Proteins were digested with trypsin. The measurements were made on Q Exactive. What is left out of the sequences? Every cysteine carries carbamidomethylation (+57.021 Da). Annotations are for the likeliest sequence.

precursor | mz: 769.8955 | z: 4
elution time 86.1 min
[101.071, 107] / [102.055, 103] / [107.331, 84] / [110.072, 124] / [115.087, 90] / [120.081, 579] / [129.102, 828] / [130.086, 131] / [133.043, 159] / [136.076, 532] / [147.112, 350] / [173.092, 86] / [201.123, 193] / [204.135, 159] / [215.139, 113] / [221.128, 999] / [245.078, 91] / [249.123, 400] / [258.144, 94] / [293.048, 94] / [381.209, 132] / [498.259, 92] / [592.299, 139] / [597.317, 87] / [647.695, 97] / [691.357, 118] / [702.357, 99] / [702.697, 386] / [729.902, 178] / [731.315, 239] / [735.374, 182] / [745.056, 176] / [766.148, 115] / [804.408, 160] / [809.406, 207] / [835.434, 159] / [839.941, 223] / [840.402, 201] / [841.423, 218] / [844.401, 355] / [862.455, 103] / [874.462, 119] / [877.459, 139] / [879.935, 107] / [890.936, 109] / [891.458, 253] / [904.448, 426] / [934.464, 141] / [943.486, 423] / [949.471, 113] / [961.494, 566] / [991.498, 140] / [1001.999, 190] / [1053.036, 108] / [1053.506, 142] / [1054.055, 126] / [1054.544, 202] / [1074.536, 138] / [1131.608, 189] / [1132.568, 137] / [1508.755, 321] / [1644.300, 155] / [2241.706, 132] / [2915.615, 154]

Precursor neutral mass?
The calculation (m/z − 1.00728) × 4 returns 3075.553 Da.

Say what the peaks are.
147.112: y1
381.209: y6++
961.494: y8
1131.608: y10
1508.755: y13
804.408: y14++
839.941: y15++
904.448: y16++
1053.036: y19++
702.357: y19+++
745.056: y20+++
943.486: y25+++
249.123: b2
731.315: b6
844.401: b7
735.374: b13++
835.434: b15++
1001.999: b18++
129.102: y1-H2O
130.086: y1-NH3
258.144: y2-NH3
890.936: b16-H2O++
221.128: a2
201.123: internal-SI
101.071: imm Q
102.055: imm E
110.072: imm H
120.081: imm F

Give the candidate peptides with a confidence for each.
TFMDHVLKPSIEAVTEFGLAEKEQTQK - 99%

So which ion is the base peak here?
m/z 221.128 corresponds to a2, i.e. the first 2 residues (TF), charge 1+, minus CO.

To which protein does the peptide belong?
Male fertility factor kl3 (kl-3, A8Y5B7), residues 188 to 214.

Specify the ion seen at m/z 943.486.
The m/z 943.486 peak is y25+++, meaning the last 25 residues (MDHVLKPSIEAVTEFGLAEKEQTQK), charge 3+.